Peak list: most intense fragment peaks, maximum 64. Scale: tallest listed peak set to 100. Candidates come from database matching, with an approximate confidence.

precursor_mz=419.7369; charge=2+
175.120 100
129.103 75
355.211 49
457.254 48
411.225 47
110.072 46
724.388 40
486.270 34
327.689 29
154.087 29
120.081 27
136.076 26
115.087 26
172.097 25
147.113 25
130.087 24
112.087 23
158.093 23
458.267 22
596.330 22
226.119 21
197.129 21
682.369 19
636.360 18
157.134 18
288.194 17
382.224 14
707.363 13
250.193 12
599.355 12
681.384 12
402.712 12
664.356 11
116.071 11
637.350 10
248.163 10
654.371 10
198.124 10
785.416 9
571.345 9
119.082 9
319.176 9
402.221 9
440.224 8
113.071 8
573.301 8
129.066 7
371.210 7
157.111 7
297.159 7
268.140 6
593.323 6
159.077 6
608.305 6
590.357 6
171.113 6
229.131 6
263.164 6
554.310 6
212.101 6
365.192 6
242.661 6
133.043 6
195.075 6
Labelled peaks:
175.120 → y1+
457.254 → y4+
229.131 → y4++
554.310 → y5+
682.369 → y6+
382.224 → b3+
664.356 → b6+
157.111 → y1-H2O+
158.093 → y1-NH3+
440.224 → y4-NH3+
268.140 → b2-NH3+
365.192 → b3-NH3+
636.360 → a6+
411.225 → parent-NH3++
112.087 → immonium R-NH3
Match: RQPGPQR - 90%
Elemental formula: C34H59N15O10
Theoretical neutral mass: 837.4569 Da
Precursor error: +2.8 ppm
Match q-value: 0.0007
Protein's organism: Homo sapiens
Neutral mass: 837.459 Da
Stretches of unproven order: G4-Q6

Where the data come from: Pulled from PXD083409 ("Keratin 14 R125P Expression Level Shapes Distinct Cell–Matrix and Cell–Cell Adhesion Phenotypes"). The biological source of the sample is Homo sapiens. Sample details: material: integrin adhesion complexes from keratinocytes; time: 72 h culture; extract: DTBP-crosslinked integrin adhesion complex isolation, in-gel trypsin digestion. Cleavage enzyme: trypsin. These spectra were measured on Q Exactive HF.